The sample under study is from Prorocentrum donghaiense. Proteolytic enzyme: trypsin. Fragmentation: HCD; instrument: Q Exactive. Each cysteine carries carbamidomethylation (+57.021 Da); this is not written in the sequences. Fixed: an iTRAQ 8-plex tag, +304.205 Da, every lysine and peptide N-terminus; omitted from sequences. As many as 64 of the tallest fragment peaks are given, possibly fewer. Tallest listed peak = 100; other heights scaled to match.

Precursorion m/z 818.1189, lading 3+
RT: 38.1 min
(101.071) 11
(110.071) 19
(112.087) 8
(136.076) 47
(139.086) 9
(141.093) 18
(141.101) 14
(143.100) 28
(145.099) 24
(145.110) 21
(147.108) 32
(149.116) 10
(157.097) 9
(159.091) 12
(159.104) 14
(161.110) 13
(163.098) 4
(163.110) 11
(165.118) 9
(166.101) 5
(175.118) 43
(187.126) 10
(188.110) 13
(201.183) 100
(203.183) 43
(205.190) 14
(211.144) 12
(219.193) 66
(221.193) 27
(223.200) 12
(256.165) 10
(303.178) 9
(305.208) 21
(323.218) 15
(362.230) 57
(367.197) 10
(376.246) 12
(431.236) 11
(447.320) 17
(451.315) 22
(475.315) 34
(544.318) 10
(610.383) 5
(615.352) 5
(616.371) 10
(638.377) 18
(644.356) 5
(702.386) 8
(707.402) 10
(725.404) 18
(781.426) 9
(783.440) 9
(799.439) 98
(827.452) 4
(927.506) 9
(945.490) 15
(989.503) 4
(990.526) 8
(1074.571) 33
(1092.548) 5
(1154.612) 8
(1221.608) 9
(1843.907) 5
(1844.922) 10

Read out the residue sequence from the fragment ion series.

The 3+ precursor ion, m/z 818.1189, has neutral mass 2451.335 Da.

y series, C-terminal end first, starting from the mass of water plus a proton (19.018):
y1 175.118: +156.100 = R
y2 303.178: +128.060 = Q
y3 431.236: +128.058 = Q
y4 544.318: +113.082 = L/I
y5 615.352: +71.034 = A
y6 702.386: +87.034 = S
y7 799.439: +97.053 = P
Going from the last y ion to the whole peptide (MH+): 1652.90 = unidentified residues

Reading from the N-terminal end, the b series starts at a proton (1.007):
b1 362.230: +361.223 = G with the terminal +304.21
b2 475.315: +113.085 = L/I
b3 638.377: +163.062 = Y
b4 725.404: +87.027 = S
b6 945.490: +220.086 = a gap that may be G + Y (this step gives no order)
b7 1092.548: +147.058 = F
b8 1221.608: +129.060 = E

From b 1221.608, y 799.439 and the neutral mass: 432.30 = K(+304.21)

So far the sequence reads GLYS<gap 220.086>FEKPSALQQR, with masses in place of the unread parts. Leu and Ile weigh the same, so both are written L.

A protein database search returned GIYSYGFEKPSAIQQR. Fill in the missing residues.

Gap 220.086 -> YG (220.085)
The peptide's calculated mass is 2451.337 Da.

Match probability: 0.99
Interpreted peaks:
- 101.071: imm Q
- 112.087: imm R-NH3
- 136.076: imm Y
- 175.118: y1
- 303.178: y2
- 305.208: intact tag
- 362.230: b1
- 431.236: y3
- 447.320: a2
- 475.315: b2
- 544.318: y4
- 610.383: a3
- 615.352: y5
- 616.371: y8²⁺
- 638.377: b3
- 702.386: y6
- 707.402: b4-H2O
- 725.404: b4
- 781.426: y7-H2O
- 799.439: y7
- 827.452: b9²⁺
- 945.490: b6
- 989.503: y14²⁺
- 1074.571: b7-H2O
- 1092.548: b7
- 1221.608: b8